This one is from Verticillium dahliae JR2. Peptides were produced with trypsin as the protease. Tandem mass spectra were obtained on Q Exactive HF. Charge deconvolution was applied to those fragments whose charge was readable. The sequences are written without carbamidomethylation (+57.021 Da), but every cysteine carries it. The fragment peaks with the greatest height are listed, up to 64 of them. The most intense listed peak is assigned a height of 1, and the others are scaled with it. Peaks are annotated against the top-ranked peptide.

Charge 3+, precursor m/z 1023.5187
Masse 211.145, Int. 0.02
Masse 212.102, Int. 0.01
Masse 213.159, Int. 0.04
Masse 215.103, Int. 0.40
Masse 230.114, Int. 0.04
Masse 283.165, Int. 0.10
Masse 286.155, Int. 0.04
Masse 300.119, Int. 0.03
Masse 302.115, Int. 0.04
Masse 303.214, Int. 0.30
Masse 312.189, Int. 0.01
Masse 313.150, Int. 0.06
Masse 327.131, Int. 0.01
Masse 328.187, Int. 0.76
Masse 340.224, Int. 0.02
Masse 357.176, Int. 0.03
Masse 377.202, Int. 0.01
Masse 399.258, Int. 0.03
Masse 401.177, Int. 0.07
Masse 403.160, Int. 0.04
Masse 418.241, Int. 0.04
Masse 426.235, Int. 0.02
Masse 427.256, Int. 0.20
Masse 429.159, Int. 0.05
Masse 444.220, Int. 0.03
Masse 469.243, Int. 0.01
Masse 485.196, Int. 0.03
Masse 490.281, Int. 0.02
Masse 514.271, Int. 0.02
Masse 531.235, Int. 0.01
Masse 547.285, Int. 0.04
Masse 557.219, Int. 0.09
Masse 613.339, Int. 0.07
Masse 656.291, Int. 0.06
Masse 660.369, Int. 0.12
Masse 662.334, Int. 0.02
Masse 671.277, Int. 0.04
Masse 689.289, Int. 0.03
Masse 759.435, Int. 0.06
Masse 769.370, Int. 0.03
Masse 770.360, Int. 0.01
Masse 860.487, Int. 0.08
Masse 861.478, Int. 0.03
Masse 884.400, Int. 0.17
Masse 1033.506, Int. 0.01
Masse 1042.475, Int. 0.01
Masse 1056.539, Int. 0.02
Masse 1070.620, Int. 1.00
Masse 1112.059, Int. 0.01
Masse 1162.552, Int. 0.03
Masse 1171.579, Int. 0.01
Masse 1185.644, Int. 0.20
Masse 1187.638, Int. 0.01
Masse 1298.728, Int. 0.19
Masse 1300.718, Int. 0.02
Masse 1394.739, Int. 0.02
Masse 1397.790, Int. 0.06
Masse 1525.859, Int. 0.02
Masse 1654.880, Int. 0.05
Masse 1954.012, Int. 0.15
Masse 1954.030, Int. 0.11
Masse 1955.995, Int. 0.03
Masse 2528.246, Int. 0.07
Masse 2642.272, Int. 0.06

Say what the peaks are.
y2 +KR	303.21
y3 +D	418.24
y4 +E	547.29
y5 +L	660.37
y6 +V	759.44
y7 +T	860.49
y9 +PL	1070.62
y10 +D	1185.64
y11 +L	1298.73
y12 +V	1397.79
y13 +Q	1525.86
y14 +E	1654.88
y17 +PSD	1954.01
y19^2+ +GT	1056.54
y23	2642.27
b2 +DV	215.10
b3 +L	328.19
b4 +V	427.26
b5 +W	613.34
y20-NH3^2+	1112.06
a4	399.26
int(PL)	211.15
int(TQ-H2O)	212.10
int(VL)	213.16
int(TQ)	230.11
int(VW)	286.16
int(PSD)	300.12
int(WD)	302.12
int(PLT)	312.19
int(EQV)	357.18
int(WDT)	403.16
int(PSDE)	429.16
int(PSDEQ)	557.22
int(PSDEQV)	656.29

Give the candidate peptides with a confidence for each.
DVLVWDTQGTPSDEQVLDPLTVLEDKR (almost certain)

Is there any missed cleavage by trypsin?
1 missed, following K26.